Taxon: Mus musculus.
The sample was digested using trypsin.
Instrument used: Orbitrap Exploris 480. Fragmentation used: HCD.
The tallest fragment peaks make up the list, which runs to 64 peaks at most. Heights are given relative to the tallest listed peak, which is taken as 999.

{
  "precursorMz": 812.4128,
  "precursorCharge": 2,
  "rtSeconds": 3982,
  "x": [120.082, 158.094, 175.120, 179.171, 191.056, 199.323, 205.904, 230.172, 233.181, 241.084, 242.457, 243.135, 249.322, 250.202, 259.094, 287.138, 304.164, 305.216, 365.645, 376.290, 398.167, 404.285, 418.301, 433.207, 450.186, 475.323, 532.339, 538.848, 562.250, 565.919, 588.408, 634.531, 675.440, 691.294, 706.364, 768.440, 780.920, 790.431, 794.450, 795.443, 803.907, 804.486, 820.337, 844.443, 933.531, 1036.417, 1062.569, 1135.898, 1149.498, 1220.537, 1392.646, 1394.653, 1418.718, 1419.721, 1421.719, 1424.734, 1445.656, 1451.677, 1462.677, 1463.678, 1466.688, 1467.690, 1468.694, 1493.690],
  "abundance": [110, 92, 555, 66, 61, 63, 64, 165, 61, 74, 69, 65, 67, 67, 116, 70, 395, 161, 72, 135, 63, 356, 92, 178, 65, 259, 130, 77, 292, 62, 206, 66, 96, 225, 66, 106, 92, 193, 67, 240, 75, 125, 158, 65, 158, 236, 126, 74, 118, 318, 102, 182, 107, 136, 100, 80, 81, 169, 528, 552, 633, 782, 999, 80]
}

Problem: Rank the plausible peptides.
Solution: [+304.2071]-VALSEEEEEER
How sure: 99%

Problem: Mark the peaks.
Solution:
158.094  y1-NH3
175.120  y1
287.138  y2-NH3
304.164  y2
305.216  cleaved tag
376.290  a1
404.285  b1
433.207  y3
475.323  b2
562.250  y4
588.408  b3
675.440  b4
691.294  y5
804.486  b5
820.337  y6
933.531  b6
1036.417  y8
1062.569  b7
1149.498  y9
1220.537  y10

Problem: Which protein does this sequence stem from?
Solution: Islet cell autoantigen 1-like protein (Ica1l, Q3TY65), residues 291 to 301.

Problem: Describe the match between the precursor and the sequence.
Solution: +9.3 ppm, based on a calculated m/z of 812.4053.